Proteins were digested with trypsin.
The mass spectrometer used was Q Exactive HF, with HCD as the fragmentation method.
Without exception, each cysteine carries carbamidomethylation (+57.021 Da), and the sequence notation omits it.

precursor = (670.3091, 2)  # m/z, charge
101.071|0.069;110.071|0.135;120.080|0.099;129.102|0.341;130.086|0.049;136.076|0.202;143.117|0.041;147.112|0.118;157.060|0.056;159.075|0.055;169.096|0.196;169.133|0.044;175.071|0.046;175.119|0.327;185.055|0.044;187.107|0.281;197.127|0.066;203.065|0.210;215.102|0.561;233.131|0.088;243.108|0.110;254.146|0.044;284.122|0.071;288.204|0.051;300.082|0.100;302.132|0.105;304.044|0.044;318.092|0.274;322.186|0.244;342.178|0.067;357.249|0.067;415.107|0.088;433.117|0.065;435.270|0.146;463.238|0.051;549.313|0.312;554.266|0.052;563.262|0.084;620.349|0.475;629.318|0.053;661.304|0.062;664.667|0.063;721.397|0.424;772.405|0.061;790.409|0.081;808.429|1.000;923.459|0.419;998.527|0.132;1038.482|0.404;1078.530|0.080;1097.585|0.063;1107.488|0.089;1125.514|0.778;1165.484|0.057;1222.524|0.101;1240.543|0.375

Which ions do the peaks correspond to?
808.429 = y_7+, 1125.514 = y_10+, 215.102 = b_2+, 620.349 = y_5+, 721.397 = y_6+, 923.459 = y_8+, 1038.482 = y_9+, 1240.543 = y_11+, 175.119 = y_1+, 549.313 = y_4+, 187.107 = a_2+, 318.092 = int(DSD), 322.186 = y_2+, 203.065 = int(DS), 435.270 = y_3+, 302.132 = b_3+, 1222.524 = y_11-H2O+, 300.082 = int(DSD-H2O), 120.080 = imm. F, 563.262 = y_10++, 284.122 = b_3-H2O+, 433.117 = int(DSDD), 661.304 = p-H2O++, 175.071 = int(DS-CO), 185.055 = int(DS-H2O)

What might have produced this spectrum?
VDSDDSTANLFR
Confidence in the match: very high, 99%

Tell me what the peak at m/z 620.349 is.
At m/z 620.349 the ion is y_5+, which denotes the last 5 residues (ANLFR), charge 1+.

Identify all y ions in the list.
y1, y2, y3, y4, y5, y6, y7, y8, y9, y10 and y11.

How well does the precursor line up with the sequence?
The deviation from the calculated m/z of 670.3099 is -1.1 ppm.